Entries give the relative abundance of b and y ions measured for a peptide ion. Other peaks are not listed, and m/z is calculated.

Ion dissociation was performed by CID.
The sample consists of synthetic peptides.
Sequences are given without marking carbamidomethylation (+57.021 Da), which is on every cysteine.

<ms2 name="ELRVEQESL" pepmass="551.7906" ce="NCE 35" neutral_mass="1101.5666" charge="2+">
<mass>219.134 243.134 314.177 348.177 378.206 399.235 430.727 442.727 476.235 486.243 487.269 498.303 605.278 627.346 704.346 755.405 860.447 884.447 971.479 973.531</mass>
<abundance>26 2 1 9 1 11 1 10 12 100 3 6 3 16 9 23 5 39 15 1</abundance>
<ann>"y2" "b2" "b5(2+)" "y3" "b6(2+)" "b3" "y7(2+)" "b7(2+)" "y4" "b8(2+)" "y8(2+)" "b4" "y5" "b5" "y6" "b6" "y7" "b7" "b8" "y8"</ann>
</ms2>

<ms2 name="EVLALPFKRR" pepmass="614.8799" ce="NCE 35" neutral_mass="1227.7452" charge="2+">
<mass>175.119 229.118 331.220 342.202 352.222 408.764 413.239 444.282 459.315 500.824 526.324 550.359 606.383 623.376 703.436 770.445 816.520 887.557 898.540 1000.641 1054.641 1099.710</mass>
<abundance>7 10 2 13 13 9 15 28 4 29 4 61 100 1 37 1 7 5 1 2 26 1</abundance>
<ann>"y1" "b2" "y2" "b3" "y5(2+)" "y6(2+)" "b4" "y7(2+)" "y3" "y8(2+)" "b5" "y9(2+)" "y4" "b6" "y5" "b7" "y6" "y7" "b8" "y8" "b9" "y9"</ann>
</ms2>

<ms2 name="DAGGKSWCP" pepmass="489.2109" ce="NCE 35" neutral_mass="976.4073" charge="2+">
<mass>187.071 215.108 244.093 276.101 301.114 339.157 367.668 396.179 429.209 431.679 431.697 462.181 516.241 677.308 702.321 734.329 791.350 862.351 862.388</mass>
<abundance>13 3 5 14 3 8 2 8 6 61 61 9 2 7 17 8 28 100 100</abundance>
<ann>"b2" "b5(2+)" "b3" "y2" "b4" "y5(2+)" "y6(2+)" "y7(2+)" "b5" "b8(2+)" "y8(2+)" "y3" "b6" "y5" "b7" "y6" "y7" "b8" "y8"</ann>
</ms2>

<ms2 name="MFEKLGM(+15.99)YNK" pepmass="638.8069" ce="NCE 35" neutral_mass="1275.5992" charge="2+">
<mass>261.156 279.116 325.173 371.184 408.159 424.219 427.201 435.231 499.752 508.733 536.254 565.754 571.254 573.287 628.276 649.338 706.359 741.360 853.395 869.455 998.498 1016.458 1130.501 1145.566</mass>
<abundance>12 31 2 4 42 28 4 10 44 8 23 15 13 61 100 38 11 86 34 62 59 18 27 12</abundance>
<ann>"y2" "b2" "b5(2+)" "y6(2+)" "b3" "y3" "b7(2+)" "y7(2+)" "y8(2+)" "b8(2+)" "b4" "b9(2+)" "y4" "y9(2+)" "y5" "b5" "b6" "y6" "b7" "y7" "y8" "b8" "b9" "y9"</ann>
</ms2>